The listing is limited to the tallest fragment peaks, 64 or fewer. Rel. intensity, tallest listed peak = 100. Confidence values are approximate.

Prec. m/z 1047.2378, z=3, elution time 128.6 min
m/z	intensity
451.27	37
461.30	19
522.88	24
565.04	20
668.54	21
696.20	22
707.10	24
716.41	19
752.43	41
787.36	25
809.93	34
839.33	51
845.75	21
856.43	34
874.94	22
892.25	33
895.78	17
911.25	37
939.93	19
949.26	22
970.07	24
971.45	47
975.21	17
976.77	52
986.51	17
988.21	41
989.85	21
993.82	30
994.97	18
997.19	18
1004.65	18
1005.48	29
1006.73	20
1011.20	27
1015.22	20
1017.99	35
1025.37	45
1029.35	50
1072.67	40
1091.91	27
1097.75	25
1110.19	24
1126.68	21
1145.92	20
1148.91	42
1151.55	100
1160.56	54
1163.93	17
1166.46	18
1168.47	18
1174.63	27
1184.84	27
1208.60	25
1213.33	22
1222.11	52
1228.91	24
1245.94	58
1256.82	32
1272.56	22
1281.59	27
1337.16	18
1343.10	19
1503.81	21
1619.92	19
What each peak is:
451.27 y1 +K(tmtpro)
839.33 y5
461.30 b2 +(tmtpro)-GV
1503.81 b11
809.93 b12²⁺ +D
845.75 b13²⁺ +A
988.21 b16²⁺ +N(deam)GI
1151.55 b19²⁺ +LNV
1097.75 y18-H2O²⁺
668.54 y10²⁺ or b4-H2O
752.43 b11²⁺ or y12-H2O²⁺
Suggested sequence: (tmtpro)-GVPQIEVTFDIDAN(deam)GILNVTATDK(tmtpro)
Assignment confidence: 50%
Competing matches: (tmtpro)-GVPQIEVTFDIDANGILN(deam)VTATDK(tmtpro) (5%)

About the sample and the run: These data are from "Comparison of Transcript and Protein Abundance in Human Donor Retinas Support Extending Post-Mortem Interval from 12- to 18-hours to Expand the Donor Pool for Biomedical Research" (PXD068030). Biological source: Homo sapiens. Experimental condition: material: retina (macular punch inferior to fovea); mixed in multiplex: post-mortem interval 12 h and 18 h, 7 donors; fraction: high pH fraction 27% acetonitrile. Protein cleavage by trypsin. Measured on Orbitrap Eclipse (CID). Fragment masses are of low resolution, good to about 0.5 m/z.